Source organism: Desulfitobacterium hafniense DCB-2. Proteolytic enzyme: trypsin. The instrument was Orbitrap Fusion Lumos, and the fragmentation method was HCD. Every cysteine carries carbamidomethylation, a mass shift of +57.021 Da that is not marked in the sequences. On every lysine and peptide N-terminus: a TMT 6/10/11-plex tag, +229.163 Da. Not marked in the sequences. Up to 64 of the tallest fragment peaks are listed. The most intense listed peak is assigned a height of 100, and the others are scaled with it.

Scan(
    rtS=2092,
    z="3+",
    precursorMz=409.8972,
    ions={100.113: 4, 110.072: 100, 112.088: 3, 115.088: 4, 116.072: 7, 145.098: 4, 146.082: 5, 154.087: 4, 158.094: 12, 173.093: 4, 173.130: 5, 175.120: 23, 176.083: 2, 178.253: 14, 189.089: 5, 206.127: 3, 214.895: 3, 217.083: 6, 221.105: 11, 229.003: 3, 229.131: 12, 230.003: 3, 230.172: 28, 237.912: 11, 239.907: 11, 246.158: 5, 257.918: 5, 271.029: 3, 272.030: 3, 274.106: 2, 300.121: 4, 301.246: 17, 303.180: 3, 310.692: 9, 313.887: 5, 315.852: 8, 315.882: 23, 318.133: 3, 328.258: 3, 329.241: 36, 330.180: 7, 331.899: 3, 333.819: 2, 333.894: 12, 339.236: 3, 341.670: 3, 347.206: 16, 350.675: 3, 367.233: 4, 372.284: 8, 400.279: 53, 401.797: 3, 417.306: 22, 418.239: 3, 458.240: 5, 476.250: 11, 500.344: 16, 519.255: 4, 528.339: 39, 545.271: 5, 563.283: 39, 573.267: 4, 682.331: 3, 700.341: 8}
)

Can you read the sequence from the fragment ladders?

Precursor neutral mass is 1226.670 Da (m/z 409.8972, charge state 3+).

Reading the y ions from the C-terminus, with water plus a proton (19.018) as the start:
y1 175.120: +156.102 = R
y2 246.158: +71.038 = A
y3 347.206: +101.048 = T
y4 476.250: +129.044 = E
y5 563.283: +87.033 = S
y6 700.341: +137.058 = H
MH+ exceeds the last y ion by 527.34, corresponding to a gap of unknown composition

Stepping through the b ions from the N-terminus, beginning from a proton (1.007):
b1 329.241: +328.234 = V with the terminal +229.16
b2 400.279: +71.038 = A
b3 528.339: +128.060 = Q

The matching sequence is VAQHSETAR, which has a calculated mass of 1226.657 Da.

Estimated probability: 99%
Fragment assignments:
| m/z | ion |
|---|---|
| 110.072 | imm H |
| 112.088 | imm R-NH3 |
| 145.098 | internal TA-CO |
| 158.094 | y1-NH3 |
| 173.093 | internal TA |
| 175.120 | y1 |
| 189.089 | internal SE-CO |
| 217.083 | internal SE |
| 229.131 | y2-NH3 |
| 230.172 | tag ion |
| 246.158 | y2 |
| 300.121 | internal SET-H2O |
| 301.246 | a1 |
| 318.133 | internal SET |
| 329.241 | b1 |
| 330.180 | y3-NH3 |
| 341.670 | y6-H2O++ |
| 347.206 | y3 |
| 350.675 | y6++ |
| 372.284 | a2 |
| 400.279 | b2 |
| 458.240 | y4-H2O |
| 476.250 | y4 |
| 500.344 | a3 |
| 528.339 | b3 |
| 545.271 | y5-H2O |
| 563.283 | y5 |
| 682.331 | y6-H2O |
| 700.341 | y6 |